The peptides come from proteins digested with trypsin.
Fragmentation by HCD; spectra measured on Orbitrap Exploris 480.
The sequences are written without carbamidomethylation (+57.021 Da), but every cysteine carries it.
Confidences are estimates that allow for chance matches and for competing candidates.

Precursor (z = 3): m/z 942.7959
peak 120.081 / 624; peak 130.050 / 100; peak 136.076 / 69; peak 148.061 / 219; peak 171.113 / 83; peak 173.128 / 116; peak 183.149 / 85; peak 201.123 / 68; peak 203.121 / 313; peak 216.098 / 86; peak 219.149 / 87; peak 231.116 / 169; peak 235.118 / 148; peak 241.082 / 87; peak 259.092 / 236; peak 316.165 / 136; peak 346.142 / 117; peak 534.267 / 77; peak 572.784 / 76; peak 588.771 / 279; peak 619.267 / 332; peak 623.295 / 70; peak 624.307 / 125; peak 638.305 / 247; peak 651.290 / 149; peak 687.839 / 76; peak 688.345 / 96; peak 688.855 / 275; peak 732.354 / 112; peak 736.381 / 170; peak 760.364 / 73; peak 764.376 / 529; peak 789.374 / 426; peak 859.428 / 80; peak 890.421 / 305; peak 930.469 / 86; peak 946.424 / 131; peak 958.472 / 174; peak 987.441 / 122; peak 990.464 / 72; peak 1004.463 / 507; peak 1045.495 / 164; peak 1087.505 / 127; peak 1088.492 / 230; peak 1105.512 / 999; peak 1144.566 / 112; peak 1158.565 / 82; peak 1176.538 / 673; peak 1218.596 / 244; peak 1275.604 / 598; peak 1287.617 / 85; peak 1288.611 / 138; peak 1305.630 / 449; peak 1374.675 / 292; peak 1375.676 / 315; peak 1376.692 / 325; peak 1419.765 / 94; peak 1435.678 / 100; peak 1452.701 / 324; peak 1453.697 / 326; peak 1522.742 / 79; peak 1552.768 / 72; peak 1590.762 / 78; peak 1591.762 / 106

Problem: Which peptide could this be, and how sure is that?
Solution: MVDAPHLPEGEVVFSITNTGIRDAEE
Probability correct: 99%

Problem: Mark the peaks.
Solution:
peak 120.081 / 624 F immonium; peak 130.050 / 100 y1-H2O+; peak 136.076 / 69 ?; peak 148.061 / 219 y1+; peak 171.113 / 83 int GI; peak 173.128 / 116 int SI-CO; peak 183.149 / 85 ?; peak 201.123 / 68 int SI; peak 203.121 / 313 a2+; peak 216.098 / 86 int TN; peak 219.149 / 87 ?; peak 231.116 / 169 b2+; peak 235.118 / 148 int PH; peak 241.082 / 87 ?; peak 259.092 / 236 y2-H2O+; peak 316.165 / 136 ?; peak 346.142 / 117 b3+; peak 534.267 / 77 ?; peak 572.784 / 76 ?; peak 588.771 / 279 b11++; peak 619.267 / 332 y5+; peak 623.295 / 70 a6+; peak 624.307 / 125 ?; peak 638.305 / 247 b12++; peak 651.290 / 149 b6+; peak 687.839 / 76 b13++; peak 688.345 / 96 b13++ 13C; peak 688.855 / 275 ?; peak 732.354 / 112 y6+; peak 736.381 / 170 a7+; peak 760.364 / 73 ?; peak 764.376 / 529 b7+; peak 789.374 / 426 y7+; peak 859.428 / 80 ?; peak 890.421 / 305 y8+; peak 930.469 / 86 ?; peak 946.424 / 131 ?; peak 958.472 / 174 ?; peak 987.441 / 122 y9-NH3+; peak 990.464 / 72 b9+; peak 1004.463 / 507 y9+; peak 1045.495 / 164 ?; peak 1087.505 / 127 y10-H2O+; peak 1088.492 / 230 y10-NH3+; peak 1105.512 / 999 y10+; peak 1144.566 / 112 ?; peak 1158.565 / 82 ?; peak 1176.538 / 673 b11+; peak 1218.596 / 244 y11+; peak 1275.604 / 598 b12+; peak 1287.617 / 85 y12-H2O+; peak 1288.611 / 138 y12-NH3+; peak 1305.630 / 449 y12+; peak 1374.675 / 292 b13+; peak 1375.676 / 315 b13+ 13C; peak 1376.692 / 325 ?; peak 1419.765 / 94 ?; peak 1435.678 / 100 y13-NH3+; peak 1452.701 / 324 y13+; peak 1453.697 / 326 y13+ 13C; peak 1522.742 / 79 ?; peak 1552.768 / 72 ?; peak 1590.762 / 78 b15-H2O+; peak 1591.762 / 106 b15-H2O+ 13C

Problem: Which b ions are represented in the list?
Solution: b2, b3, b6, b7, b9, b11, b12 and b13.

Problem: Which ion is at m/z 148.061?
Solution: The signal at m/z 148.061 corresponds to y1+, namely the last residue (E), charge 1+.